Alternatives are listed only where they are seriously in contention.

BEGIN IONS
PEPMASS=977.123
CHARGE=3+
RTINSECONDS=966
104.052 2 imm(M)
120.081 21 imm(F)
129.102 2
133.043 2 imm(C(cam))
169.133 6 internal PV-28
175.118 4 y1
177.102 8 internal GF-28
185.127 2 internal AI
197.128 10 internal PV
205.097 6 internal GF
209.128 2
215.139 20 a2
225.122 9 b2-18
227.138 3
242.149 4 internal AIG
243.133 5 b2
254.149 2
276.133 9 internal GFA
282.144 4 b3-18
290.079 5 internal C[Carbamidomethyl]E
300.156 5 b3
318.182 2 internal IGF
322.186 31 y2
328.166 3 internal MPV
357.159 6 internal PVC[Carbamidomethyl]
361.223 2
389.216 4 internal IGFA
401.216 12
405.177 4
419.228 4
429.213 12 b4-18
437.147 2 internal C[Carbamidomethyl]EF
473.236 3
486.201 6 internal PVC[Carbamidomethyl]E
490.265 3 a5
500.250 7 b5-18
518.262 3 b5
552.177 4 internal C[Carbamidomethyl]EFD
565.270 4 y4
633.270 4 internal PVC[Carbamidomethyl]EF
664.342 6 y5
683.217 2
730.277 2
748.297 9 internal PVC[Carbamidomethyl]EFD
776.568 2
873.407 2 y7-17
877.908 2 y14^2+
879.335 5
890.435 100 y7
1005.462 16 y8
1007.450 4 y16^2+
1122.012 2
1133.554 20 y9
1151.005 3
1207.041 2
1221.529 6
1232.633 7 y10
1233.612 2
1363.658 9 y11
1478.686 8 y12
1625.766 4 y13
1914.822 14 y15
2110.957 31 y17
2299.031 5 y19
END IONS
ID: EIGFAIGMPVC[Carbamidomethyl]EFDMVKDPEVQDFR
Confidence in the match: secure
Alternatives: n/a
Chemical formula: C130H197N31O40S3
Bonds covered: 19 of 24
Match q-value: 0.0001
Order not fixed by the main ion series: E1-I2, F4-A5, G7-M8, P19-E20, Q22-D23

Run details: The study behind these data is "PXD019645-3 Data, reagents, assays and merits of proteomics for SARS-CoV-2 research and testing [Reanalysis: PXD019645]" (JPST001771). Sample conditions: material: cells. Protein cleavage by trypsin. Instrument | Orbitrap Fusion Lumos.